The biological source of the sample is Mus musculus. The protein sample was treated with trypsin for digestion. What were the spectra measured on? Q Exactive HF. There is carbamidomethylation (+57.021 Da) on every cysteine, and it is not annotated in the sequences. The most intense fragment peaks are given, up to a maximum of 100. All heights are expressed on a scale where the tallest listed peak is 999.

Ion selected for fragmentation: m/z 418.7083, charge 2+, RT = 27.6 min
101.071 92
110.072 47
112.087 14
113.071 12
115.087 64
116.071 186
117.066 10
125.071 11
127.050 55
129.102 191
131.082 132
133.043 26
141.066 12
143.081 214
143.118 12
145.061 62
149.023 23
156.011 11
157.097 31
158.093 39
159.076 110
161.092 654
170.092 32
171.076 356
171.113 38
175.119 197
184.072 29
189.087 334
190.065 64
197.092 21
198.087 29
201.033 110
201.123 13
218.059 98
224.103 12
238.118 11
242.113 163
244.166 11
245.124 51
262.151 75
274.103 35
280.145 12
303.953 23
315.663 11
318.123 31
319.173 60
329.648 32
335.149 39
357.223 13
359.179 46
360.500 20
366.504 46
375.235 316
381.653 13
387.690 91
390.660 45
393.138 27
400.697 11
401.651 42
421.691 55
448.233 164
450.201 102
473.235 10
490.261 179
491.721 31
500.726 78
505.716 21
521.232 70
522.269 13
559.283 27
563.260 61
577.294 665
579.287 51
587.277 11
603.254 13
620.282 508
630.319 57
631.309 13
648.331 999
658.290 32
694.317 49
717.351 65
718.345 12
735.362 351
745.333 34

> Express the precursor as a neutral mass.
835.402 Da, i.e. (m/z − 1.00728) × 2.

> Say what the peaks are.
- 175.119: y1 +R
- 262.151: y2 +S
- 375.235: y3 +L
- 490.261: y4 +D
- 577.294: y5 +S
- 648.331: y6 +A
- 735.362: y7 +S
- 189.087: b2 +TS
- 158.093: y1-NH3
- 245.124: y2-NH3
- 357.223: y3-H2O
- 473.235: y4-NH3
- 559.283: y5-H2O
- 280.145: y5-H2O++
- 630.319: y6-H2O
- 631.309: y6-NH3
- 315.663: y6-H2O++
- 717.351: y7-H2O
- 359.179: y7-H2O++
- 171.076: b2-H2O
- 242.113: b3-H2O
- 161.092: a2
- 131.082: int SA-CO
- 141.066: int SA-H2O
- 159.076: int SA
- 201.123: int LS
- 274.103: int ASD
- 112.087: immonium R-NH3

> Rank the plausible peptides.
  TSASDLSR: 99%

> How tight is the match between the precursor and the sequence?
Error in ppm: -1.8 (calculated m/z 418.7091).

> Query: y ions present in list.
y1, y2, y3, y4, y5, y6 and y7.